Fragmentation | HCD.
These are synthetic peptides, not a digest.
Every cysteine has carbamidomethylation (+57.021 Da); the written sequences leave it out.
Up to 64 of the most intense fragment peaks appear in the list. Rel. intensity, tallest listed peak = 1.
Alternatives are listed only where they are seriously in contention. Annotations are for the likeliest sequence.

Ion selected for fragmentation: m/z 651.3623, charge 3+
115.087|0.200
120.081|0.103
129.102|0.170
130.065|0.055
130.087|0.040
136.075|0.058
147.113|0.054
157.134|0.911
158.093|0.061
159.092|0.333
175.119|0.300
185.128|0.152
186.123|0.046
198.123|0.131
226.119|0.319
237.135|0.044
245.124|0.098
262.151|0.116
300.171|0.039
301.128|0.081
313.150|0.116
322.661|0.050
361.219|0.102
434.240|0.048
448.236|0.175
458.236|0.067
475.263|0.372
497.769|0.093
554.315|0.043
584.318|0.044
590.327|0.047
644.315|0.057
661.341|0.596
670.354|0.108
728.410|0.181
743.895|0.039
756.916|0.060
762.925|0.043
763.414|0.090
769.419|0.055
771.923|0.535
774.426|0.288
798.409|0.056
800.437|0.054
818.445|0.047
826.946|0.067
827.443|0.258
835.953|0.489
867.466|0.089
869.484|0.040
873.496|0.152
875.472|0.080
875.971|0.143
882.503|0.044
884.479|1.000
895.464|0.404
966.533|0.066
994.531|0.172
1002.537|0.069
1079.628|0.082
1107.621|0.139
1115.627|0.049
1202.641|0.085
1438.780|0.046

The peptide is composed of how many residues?
17 residues long.

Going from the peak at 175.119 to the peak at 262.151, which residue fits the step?
The match is serine (S): gap 87.032, residue mass 87.032.

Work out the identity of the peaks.
  157.134 a2
  158.093 y1-NH3
  159.092 imm. W
  175.119 y1
  185.128 b2
  198.123 int PQ-CO
  226.119 int PQ
  245.124 y2-NH3
  262.151 y2
  300.171 int LW
  301.128 int WN
  313.150 int PQS
  322.661 y5-NH3 2+
  361.219 y3
  458.236 y4-NH3
  475.263 y4
  644.315 y5-NH3
  661.341 y5
  728.410 y12 2+
  762.925 y13-H2O 2+
  763.414 y13-NH3 2+
  771.923 y13 2+
  774.426 y6
  826.946 y14-H2O 2+
  827.443 y14-NH3 2+
  835.953 y14 2+
  873.496 y7
  875.472 y15-H2O 2+
  875.971 y15-NH3 2+
  884.479 y15 2+
  1002.537 y8
  1115.627 y9
  1438.780 y12-NH3

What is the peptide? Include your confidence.
AIPQSPRSLEVLWNVSR
Reliability: firm

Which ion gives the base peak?
That's y15 2+ at m/z 884.479, in other words the last 15 residues (PQSPRSLEVLWNVSR), charge 2+.

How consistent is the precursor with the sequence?
Since the calculated m/z is 651.3619, the error works out to +0.6 ppm.

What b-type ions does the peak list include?
b2.

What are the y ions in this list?
y1, y2, y3, y4, y5, y6, y7, y8, y9, y12, y13, y14 and y15.